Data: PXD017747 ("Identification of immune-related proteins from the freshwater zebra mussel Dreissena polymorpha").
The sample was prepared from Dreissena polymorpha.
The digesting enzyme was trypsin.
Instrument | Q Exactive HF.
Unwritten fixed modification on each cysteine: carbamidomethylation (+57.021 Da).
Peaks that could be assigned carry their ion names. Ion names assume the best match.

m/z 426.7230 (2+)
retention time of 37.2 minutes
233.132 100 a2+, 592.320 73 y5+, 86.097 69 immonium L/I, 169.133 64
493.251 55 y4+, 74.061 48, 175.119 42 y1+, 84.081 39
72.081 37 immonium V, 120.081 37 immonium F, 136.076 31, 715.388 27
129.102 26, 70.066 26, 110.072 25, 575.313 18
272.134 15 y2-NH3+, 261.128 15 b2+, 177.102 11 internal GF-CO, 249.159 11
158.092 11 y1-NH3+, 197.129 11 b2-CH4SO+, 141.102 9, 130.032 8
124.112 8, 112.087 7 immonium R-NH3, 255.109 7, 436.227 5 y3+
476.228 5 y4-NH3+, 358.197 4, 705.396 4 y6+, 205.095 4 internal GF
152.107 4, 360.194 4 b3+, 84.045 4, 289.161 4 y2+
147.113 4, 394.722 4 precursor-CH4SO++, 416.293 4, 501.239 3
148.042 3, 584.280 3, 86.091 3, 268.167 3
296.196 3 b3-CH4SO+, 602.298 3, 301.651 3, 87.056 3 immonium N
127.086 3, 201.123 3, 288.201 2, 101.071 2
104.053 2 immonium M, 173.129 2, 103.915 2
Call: M(+15.99)IVGFNR
Conf.: confident
Elemental formula: C37H61N11O10S | Error: -1.1 ppm | Matched intensity: 56% | Organism: Dreissena polymorpha | Residues whose order the peaks leave open: none